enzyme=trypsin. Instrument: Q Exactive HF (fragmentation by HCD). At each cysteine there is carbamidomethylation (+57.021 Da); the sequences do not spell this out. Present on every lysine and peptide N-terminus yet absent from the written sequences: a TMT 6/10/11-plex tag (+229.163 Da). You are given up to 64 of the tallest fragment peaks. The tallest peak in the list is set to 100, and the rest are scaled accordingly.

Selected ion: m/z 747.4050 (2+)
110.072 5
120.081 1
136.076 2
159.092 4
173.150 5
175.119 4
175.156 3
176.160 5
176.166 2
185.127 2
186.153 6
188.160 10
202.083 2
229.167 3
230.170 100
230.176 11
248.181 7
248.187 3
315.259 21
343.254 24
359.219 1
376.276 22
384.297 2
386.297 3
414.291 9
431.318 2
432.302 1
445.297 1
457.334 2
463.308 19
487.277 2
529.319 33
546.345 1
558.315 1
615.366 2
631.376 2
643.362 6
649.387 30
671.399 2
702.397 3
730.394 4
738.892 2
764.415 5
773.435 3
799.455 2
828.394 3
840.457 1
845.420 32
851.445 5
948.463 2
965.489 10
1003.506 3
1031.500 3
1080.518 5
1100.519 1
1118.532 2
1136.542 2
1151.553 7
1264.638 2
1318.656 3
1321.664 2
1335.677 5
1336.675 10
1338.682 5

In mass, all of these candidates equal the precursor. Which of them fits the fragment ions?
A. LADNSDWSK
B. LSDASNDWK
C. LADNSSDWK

LADNSDWSK, option A.

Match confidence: confident
Labelled peaks:
| m/z | ion |
|---|---|
| 159.092 | immonium W |
| 202.083 | int. NS |
| 230.170 | intact tag |
| 315.259 | a1 |
| 343.254 | b1 |
| 376.276 | y1 |
| 386.297 | a2 |
| 414.291 | b2 |
| 445.297 | y2-H2O |
| 463.308 | y2 |
| 529.319 | b3 |
| 615.366 | a4 |
| 631.376 | y3-H2O |
| 643.362 | b4 |
| 649.387 | y3 |
| 702.397 | a5 |
| 730.394 | b5 |
| 738.892 | precursor-NH3++ |
| 764.415 | y4 |
| 828.394 | b6-NH3 |
| 845.420 | b6 |
| 851.445 | y5 |
| 948.463 | y6-NH3 |
| 965.489 | y6 |
| 1003.506 | a7 |
| 1031.500 | b7 |
| 1080.518 | y7 |
| 1100.519 | b8-H2O |
| 1118.532 | b8 |
| 1151.553 | y8 |